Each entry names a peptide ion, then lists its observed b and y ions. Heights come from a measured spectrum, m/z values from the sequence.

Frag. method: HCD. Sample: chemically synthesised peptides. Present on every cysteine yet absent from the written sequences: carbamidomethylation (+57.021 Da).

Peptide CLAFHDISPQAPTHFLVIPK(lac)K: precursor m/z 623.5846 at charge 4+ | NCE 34
(147.113 8) [y(1)]|(222.644 1) [y(3)^2]|(345.159 1) [b(3)]|(347.229 12) [y(2)]|(444.282 100) [y(3)]|
(492.228 3) [b(4)]|(516.636 4) [y(13)^3]|(527.326 6) [y(8)^2]|(545.647 1) [y(14)^3]|(557.366 12) [y(4)]|
(577.850 1) [y(9)^2]|(626.377 7) [y(10)^2]|(656.434 7) [y(5)]|(661.895 9) [y(11)^2]|(667.370 5) [y(17)^3]|
(725.924 1) [y(12)^2]|(740.072 2) [y(19)^3]|(769.518 11) [y(6)]|(774.451 11) [y(13)^2]|(817.967 5) [y(14)^2]|
(874.509 1) [y(15)^2]|(916.587 11) [y(7)]|(932.022 2) [y(16)^2]|(1053.646 2) [y(8)]|(1154.693 2) [y(9)]|
(1251.746 7) [y(10)]|(1322.783 4) [y(11)]|(1547.894 1) [y(13)]

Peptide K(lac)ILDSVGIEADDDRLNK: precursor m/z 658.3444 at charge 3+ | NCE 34
(147.113 75) [y(1)]|(261.156 21) [y(2)]|(314.207 48) [b(2)]|(323.188 13) [y(5)^2]|(380.701 10) [y(6)^2]|
(427.292 12) [b(3)]|(530.341 16) [y(4)]|(538.254 11) [y(9)^2]|(542.318 9) [b(4)]|(623.307 19) [y(11)^2]|
(645.368 40) [y(5)]|(672.841 9) [y(12)^2]|(716.357 33) [y(13)^2]|(760.395 45) [y(6)]|(773.871 16) [y(14)^2]|
(785.440 18) [b(7)]|(830.413 29) [y(15)^2]|(875.422 41) [y(7)]|(946.459 68) [y(8)]|(1075.501 100) [y(9)]|
(1188.585 22) [y(10)]|(1245.607 79) [y(11)]|(1344.675 9) [y(12)]

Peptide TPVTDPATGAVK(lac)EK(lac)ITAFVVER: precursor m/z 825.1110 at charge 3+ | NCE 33
(175.119 19) [y(1)]|(199.108 5) [b(2)]|(298.176 6) [b(3)]|(304.162 9) [y(2)]|(325.187 1) [y(5)^2]|
(399.224 3) [b(4)]|(403.230 15) [y(3)]|(411.229 1) [y(7)^2]|(502.298 13) [y(4)]|(514.251 16) [b(5)]|
(567.830 1) [y(9)^2]|(605.819 2) [b(12)^2]|(611.304 1) [b(6)]|(632.351 1) [y(10)^2]|(649.367 27) [y(5)]|
(682.341 10) [b(7)]|(720.404 32) [y(6)]|(732.409 2) [y(11)^2]|(770.399 1) [b(14)^2]|(783.388 7) [b(8)]|
(821.452 100) [y(7)]|(840.410 8) [b(9)]|(877.465 3) [b(16)^2]|(911.447 23) [b(10)]|(934.536 59) [y(8)]|
(1010.515 28) [b(11)]|(1134.652 32) [y(9)]|(1210.631 6) [b(12)]|(1263.694 37) [y(10)]|(1339.674 12) [b(13)]|
(1463.810 13) [y(11)]|(1539.790 2) [b(14)]|(1562.879 2) [y(12)]|(1690.937 1) [y(14)]

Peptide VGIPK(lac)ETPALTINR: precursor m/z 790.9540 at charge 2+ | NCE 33
(157.097 4) [b(2)]|(175.119 13) [y(1)]|(270.181 22) [b(3)]|(289.162 3) [y(2)]|(367.234 1) [b(4)]|
(392.737 2) [y(7)^2]|(399.224 3) [b(7)^2]|(402.246 5) [y(3)]|(443.261 2) [y(8)^2]|(503.294 7) [y(4)]|
(567.350 2) [b(5)]|(607.841 4) [y(10)^2]|(616.378 6) [y(5)]|(656.367 100) [y(11)^2]|(712.909 3) [y(12)^2]|
(784.468 62) [y(7)]|(885.515 38) [y(8)]|(1014.558 60) [y(9)]|(1214.674 18) [y(10)]|(1311.727 52) [y(11)]